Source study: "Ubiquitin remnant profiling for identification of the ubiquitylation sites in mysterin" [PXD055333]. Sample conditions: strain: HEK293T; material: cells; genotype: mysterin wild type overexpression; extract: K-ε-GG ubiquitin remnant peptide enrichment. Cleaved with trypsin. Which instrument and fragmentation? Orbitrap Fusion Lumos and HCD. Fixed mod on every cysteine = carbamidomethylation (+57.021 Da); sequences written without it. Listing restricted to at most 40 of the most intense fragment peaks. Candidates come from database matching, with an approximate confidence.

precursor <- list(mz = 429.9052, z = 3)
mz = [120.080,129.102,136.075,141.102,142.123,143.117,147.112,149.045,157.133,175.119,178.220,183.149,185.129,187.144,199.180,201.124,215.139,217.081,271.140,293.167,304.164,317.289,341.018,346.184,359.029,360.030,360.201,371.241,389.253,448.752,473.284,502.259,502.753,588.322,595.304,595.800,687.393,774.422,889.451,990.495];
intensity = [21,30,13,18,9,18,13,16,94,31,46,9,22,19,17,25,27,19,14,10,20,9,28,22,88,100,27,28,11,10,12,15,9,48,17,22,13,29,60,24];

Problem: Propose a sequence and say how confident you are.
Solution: AIITDSVK[+114.0429]NGR
Match confidence: 0.99

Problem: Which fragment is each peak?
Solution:
- a2, 157.133
- y1, 175.119
- b2, 185.129
- y3, 346.184
- y4, 588.322
- y5, 687.393
- y6, 774.422
- y7, 889.451
- y8, 990.495